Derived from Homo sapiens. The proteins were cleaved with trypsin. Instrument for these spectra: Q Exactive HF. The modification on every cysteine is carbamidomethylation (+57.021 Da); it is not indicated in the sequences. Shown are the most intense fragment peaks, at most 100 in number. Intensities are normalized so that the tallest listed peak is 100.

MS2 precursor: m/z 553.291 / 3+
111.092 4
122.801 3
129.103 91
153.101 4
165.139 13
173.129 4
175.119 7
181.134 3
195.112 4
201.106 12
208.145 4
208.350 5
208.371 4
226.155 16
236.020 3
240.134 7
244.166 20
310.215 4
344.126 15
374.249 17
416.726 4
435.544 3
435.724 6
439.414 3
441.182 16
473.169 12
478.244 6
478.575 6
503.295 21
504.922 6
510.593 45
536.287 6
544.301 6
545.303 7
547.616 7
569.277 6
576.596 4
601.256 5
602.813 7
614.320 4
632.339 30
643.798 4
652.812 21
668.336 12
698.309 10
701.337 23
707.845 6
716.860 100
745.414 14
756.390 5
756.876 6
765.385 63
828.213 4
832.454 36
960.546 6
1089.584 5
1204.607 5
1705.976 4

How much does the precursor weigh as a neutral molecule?
1656.851 Da = 3 × (m/z − 1.00728).

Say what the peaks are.
y3 +ARK 374.249
y4 +E 503.295
y5 +E 632.339
y6 +L 745.414
y7 +S 832.454
y7(2+) 416.726
y8 +K 960.546
y9 +E 1089.584
y9(2+) 545.303
y10 +D 1204.607
y10(2+) 602.813
y11(2+) +M 668.336
y12(2+) +P 716.860
y12(3+) 478.244
y13(2+) +P 765.385
y13(3+) 510.593
b2 +KP 226.155
b5 +PMD 569.277
b6 +E 698.309
b13(2+) 756.390
y1-H2O 129.103
y5-H2O 614.320
y9-H2O(2+) 536.287
y12-H2O(2+) 707.845
y13-NH3(2+) 756.876
b2-H2O 208.145
b3-H2O(2+) 153.101
p-NH3(3+) 547.616
internal PP 195.112
internal PMD 344.126
internal PPMD 441.182
internal PMDE 473.169
y12(3+)+i 478.575

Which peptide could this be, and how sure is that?
KPPMDEKSLEEARK
Estimated confidence: 99%